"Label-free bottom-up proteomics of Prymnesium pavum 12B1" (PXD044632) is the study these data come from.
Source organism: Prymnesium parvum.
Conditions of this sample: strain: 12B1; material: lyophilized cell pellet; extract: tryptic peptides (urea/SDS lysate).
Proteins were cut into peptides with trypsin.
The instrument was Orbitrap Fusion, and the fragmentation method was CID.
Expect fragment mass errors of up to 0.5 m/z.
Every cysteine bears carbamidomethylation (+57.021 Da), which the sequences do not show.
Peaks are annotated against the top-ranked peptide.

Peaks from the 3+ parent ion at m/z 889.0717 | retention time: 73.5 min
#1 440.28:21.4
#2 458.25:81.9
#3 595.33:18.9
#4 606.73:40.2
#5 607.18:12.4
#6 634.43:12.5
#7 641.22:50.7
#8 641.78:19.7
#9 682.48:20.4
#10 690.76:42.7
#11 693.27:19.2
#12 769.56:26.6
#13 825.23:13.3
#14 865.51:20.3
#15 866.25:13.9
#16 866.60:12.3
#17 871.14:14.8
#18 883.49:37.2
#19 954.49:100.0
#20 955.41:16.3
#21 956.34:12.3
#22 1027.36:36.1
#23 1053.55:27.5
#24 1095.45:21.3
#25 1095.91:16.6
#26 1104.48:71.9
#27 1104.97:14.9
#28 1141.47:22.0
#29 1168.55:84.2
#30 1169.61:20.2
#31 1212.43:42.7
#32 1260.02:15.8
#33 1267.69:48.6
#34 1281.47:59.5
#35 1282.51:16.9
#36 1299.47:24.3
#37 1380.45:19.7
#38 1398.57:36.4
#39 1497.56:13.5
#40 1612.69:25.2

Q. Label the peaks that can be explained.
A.
440.28,y4-H2O
458.25,y4
595.33,y5
606.73,b12++
634.43,y12++
641.22,b13-H2O++
682.48,y6
690.76,b14-H2O++
769.56,y7
825.23,b8
865.51,y8-H2O
883.49,y8
954.49,y9
955.41,y9 isotope
1027.36,b10
1053.55,y10
1095.45,b22-H2O++
1104.48,b22++
1141.47,b11
1168.55,y11
1169.61,y11 isotope
1212.43,b12
1260.02,b25++
1267.69,y12
1281.47,b13-H2O
1282.51,b13-H2O isotope
1299.47,b13
1380.45,b14-H2O
1398.57,b14
1497.56,b15
1612.69,b16

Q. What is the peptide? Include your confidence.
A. [Gln->pyro-Glu]-QGSSETDHMANASVVDVANSSHPTLK, 99%

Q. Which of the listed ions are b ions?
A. b8, b10, b11, b12, b13, b14, b15, b16, b22 and b25.

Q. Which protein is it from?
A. DNA/RNA-binding protein Alba-like domain-containing protein (AB1Y20_000557, A0AB34KAF1), residues 57 to 82.

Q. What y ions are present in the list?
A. y4, y5, y6, y7, y8, y9, y10, y11 and y12.